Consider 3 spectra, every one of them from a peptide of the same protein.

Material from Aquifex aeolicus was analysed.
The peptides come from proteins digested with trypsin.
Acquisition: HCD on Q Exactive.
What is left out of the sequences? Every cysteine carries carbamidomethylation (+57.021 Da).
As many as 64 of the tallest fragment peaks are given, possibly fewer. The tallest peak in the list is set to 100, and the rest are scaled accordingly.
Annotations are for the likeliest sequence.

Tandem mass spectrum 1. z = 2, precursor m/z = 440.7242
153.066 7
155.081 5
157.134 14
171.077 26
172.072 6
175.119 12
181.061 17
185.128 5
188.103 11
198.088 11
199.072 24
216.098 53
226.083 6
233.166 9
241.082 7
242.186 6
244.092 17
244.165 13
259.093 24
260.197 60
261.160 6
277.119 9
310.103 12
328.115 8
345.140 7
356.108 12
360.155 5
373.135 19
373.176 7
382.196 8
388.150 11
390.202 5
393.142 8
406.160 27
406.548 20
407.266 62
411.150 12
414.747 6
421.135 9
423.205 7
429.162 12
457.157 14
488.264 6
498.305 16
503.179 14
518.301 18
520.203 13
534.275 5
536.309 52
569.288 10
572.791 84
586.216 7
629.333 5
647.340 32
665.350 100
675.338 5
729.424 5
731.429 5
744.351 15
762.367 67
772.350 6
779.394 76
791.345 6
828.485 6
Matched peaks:
260.20 y2
407.27 y3
536.31 y4
665.35 y5
779.39 y6
390.20 y6++
216.10 b2
345.14 b3
242.19 y2-H2O
518.30 y4-H2O
647.34 y5-H2O
762.37 y6-NH3
198.09 b2-H2O
199.07 b2-NH3
328.12 b3-NH3
457.16 b4-NH3
188.10 a2
226.08 internal NE-H2O
233.17 internal FL-CO
241.08 internal EE-H2O
244.09 internal NE
259.09 internal EE
261.16 internal FL
277.12 internal EF
373.14 internal NEE
388.15 internal EEF-H2O
406.16 internal EEF
520.20 internal NEEF
What it could be:
- TNEEFLK, probability 99%

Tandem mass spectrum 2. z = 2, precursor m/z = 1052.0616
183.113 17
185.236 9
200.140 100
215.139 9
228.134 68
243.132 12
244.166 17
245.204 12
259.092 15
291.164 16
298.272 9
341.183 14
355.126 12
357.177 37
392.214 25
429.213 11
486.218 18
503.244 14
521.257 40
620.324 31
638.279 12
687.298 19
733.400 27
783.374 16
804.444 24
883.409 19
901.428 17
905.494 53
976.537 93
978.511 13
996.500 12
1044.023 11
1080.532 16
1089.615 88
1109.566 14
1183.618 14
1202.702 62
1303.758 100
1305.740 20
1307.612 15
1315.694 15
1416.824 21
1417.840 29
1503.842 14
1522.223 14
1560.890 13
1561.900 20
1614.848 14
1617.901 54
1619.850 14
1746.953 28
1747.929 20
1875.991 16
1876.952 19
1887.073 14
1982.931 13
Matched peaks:
291.16 y3
392.21 y4
521.26 y5
620.32 y6
733.40 y7
804.44 y8
905.49 y9
976.54 y10
1089.62 y11
1202.70 y12
1303.76 y13
1416.82 y14
1503.84 y15
1560.89 y16
1617.90 y17
1746.95 y18
1875.99 y19
228.13 b2
357.18 b3
486.22 b4
687.30 b7
901.43 b9
503.24 y5-H2O
883.41 b9-H2O
996.50 b10-H2O
200.14 a2
215.14 internal LT
243.13 internal IE
259.09 internal EE
1561.90 y16 M+1
What it could be:
- NIEEGGSLTIIATALVETGSK, probability 99%

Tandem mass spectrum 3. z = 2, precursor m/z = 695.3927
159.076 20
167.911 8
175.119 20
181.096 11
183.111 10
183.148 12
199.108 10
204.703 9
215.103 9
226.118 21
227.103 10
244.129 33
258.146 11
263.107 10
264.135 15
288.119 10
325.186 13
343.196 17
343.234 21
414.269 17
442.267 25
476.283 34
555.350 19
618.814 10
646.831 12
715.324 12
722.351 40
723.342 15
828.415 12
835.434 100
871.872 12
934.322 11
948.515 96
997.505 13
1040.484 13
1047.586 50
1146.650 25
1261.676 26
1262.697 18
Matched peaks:
175.12 y1
476.28 y4
722.35 y6
835.43 y7
948.52 y8
1047.59 y9
1146.65 y10
1261.68 y11
244.13 b2
343.20 b3
442.27 b4
555.35 b5
226.12 b2-H2O
227.10 b2-NH3
325.19 b3-H2O
414.27 a4
215.10 internal DV
What it could be:
- KDVVILMDSLTR, probability 99%

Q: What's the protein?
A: Transcription termination factor Rho (rho, O67031).

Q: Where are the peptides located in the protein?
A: KDVVILMDSLTR (276-287), NIEEGGSLTIIATALVETGSK (324-344), TNEEFLK (426-432).

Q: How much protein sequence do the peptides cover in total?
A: Coverage: 40 of 436 residues, 9%.